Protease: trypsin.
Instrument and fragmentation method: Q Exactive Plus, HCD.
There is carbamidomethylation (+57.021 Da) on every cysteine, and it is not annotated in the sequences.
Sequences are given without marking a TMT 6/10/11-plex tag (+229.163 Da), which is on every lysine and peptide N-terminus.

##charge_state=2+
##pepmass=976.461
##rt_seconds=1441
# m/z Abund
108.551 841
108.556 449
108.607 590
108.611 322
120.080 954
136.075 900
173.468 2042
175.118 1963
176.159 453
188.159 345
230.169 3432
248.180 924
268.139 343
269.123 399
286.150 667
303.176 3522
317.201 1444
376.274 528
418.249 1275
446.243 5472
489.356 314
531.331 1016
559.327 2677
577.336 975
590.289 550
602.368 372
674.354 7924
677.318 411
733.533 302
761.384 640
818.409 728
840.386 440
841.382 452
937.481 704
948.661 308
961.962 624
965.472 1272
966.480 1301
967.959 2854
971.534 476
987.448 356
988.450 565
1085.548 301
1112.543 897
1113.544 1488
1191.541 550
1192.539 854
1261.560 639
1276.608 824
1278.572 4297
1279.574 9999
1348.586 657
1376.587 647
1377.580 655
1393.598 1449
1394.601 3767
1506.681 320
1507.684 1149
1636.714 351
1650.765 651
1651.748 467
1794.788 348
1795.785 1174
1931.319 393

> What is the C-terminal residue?
R, arginine.

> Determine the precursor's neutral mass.
The value is 1950.907 Da, the product of (m/z − 1.00728) and 2.

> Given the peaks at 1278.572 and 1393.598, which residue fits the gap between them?
The gap amounts to 115.026; the matching residue is asparagine (N) with deamidation at residue mass 115.027.

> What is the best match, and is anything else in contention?
SEIN[Deamidated]SGFFYSSAEQR (0.99)

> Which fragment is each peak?
120.080 (Imm-F), 136.075 (Imm-Y), 175.118 (y1), 230.169 (cleaved tag), 286.150 (y2-NH3), 303.176 (y2), 317.201 (b1), 418.249 (a2), 446.243 (b2), 531.331 (a3), 559.327 (b3), 590.289 (y5), 674.354 (b4), 677.318 (y6), 761.384 (b5), 818.409 (b6), 840.386 (y7), 841.382 (y7 iso1), 937.481 (a7), 965.472 (b7), 966.480 (b7 iso1), 987.448 (y8), 1112.543 (b8), 1191.541 (y10), 1278.572 (y11), 1393.598 (y12), 1506.681 (y13)